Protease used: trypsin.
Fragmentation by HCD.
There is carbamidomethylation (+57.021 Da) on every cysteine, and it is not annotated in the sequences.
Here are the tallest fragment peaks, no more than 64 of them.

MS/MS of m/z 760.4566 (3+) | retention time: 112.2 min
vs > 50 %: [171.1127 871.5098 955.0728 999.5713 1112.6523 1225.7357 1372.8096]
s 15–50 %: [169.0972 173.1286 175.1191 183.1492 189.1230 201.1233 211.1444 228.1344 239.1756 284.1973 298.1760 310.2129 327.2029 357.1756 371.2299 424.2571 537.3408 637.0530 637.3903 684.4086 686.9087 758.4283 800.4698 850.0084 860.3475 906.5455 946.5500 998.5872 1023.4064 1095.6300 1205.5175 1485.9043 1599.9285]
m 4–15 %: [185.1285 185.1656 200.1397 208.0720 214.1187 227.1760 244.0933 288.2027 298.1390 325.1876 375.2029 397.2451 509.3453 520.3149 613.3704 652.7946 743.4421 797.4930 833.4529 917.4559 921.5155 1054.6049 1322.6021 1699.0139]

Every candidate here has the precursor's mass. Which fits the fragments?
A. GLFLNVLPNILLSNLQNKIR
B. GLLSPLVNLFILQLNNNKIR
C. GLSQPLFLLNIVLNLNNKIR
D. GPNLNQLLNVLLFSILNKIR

B fits best.

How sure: 0.99
Matched peaks: 171.1127 b2; 173.1286 internal LS-28; 175.1191 y1; 183.1492 internal PL-28; 200.1397 y3-17^2; 201.1233 internal LS; 211.1444 internal PL; 214.1187 internal VN; 227.1760 internal LL; 228.1344 internal NL; 284.1973 b3; 288.2027 y2; 298.1760 internal LSP; 310.2129 internal PLV; 327.2029 internal LVN; 371.2299 b4; 375.2029 internal NLF; 397.2451 internal SPLV; 424.2571 internal PLVN; 537.3408 internal PLVNL; 613.3704 y10^2; 684.4086 internal PLVNLF; 686.9087 y11^2; 743.4421 y12^2; 758.4283 y6; 800.4698 y13^2; 850.0084 y14^2; 871.5098 y7; 906.5455 y15^2; 946.5500 y16-17^2; 955.0728 y16^2; 998.5872 y17^2; 999.5713 y8; 1095.6300 y9-17; 1112.6523 y9; 1225.7357 y10; 1372.8096 y11; 1485.9043 y12; 1599.9285 y13; 1699.0139 y14